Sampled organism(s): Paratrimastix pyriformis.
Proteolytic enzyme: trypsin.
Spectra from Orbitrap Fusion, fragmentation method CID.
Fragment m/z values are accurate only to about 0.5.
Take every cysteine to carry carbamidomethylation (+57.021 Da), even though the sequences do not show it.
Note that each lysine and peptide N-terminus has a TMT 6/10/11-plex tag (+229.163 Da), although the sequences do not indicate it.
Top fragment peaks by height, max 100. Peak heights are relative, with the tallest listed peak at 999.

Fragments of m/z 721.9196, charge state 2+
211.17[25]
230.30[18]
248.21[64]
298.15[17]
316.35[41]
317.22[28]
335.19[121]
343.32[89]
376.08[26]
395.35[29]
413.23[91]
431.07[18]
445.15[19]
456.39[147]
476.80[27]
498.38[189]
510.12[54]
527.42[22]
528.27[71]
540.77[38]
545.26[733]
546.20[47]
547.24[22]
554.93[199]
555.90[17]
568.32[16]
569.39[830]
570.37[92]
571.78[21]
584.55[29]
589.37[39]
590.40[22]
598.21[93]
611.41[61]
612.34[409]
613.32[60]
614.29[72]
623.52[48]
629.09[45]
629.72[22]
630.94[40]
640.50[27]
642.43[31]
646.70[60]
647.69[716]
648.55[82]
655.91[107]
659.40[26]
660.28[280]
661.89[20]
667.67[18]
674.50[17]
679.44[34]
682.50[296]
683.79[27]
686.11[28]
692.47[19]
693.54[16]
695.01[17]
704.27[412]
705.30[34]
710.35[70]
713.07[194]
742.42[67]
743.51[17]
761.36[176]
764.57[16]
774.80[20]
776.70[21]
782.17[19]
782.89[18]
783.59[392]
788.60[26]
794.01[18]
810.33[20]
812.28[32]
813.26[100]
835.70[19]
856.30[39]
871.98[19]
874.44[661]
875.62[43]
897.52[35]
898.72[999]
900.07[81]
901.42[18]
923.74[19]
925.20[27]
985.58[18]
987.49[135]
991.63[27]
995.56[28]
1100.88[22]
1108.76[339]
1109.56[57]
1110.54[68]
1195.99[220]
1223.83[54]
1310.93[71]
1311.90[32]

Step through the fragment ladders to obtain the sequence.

The precursor has m/z 721.9196 and charge 2+, which gives a neutral mass of 1441.825 Da.

y fragments, read from the C-terminus, starting with one water and one proton (19.018):
y2 248.21: +229.19 = a gap (could be D + N, or Q + T, in either order)
y3 335.19: +86.98 = S
y5 545.26: +210.07 = a gap (could be L/I + P, in either order)
y6 660.28: +115.02 = D
y7 761.36: +101.08 = T
y8 874.44: +113.08 = L/I
y9 987.49: +113.05 = L/I
Step from the final y ion to the whole peptide (MH+): 455.34 = a gap (could be E + P, or L/I + L/I, after taking off the terminal +229.16, in either order)

b series, reading in from the N-terminus, initial value a proton (1.007):
b1 343.32: +342.31 = L/I with the terminal +229.16
b2 456.39: +113.07 = L/I
b3 569.39: +113.00 = L/I
b4 682.50: +113.11 = L/I
b5 783.59: +101.09 = T
b6 898.72: +115.13 = D
b7 995.56: +96.84 = P
b8 1108.76: +113.20 = L/I
b10 1310.93: +202.17 = a gap (could be A + M, or D + S, or T + T, in either order)
Final b -> MH+ less water: 113.89 = N

The complement of y 248.21 lies 115.30 from b 1310.93: D

matched_peptide = LLILTDPLSDN; calculated_mass = 1441.823 Da. These steps cannot tell L from I.

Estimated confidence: 99%
Explained peaks: 248.21 = y2, 335.19 = y3, 545.26 = y5, 660.28 = y6, 761.36 = y7, 874.44 = y8, 987.49 = y9, 343.32 = b1, 456.39 = b2, 569.39 = b3, 682.50 = b4, 783.59 = b5, 898.72 = b6, 995.56 = b7, 1108.76 = b8, 1310.93 = b10, 528.27 = y5-NH3, 713.07 = precursor-H2O++, 546.20 = y5 isotope, 570.37 = b3 isotope, 875.62 = y8 isotope, 1109.56 = b8 isotope, 1311.90 = b10 isotope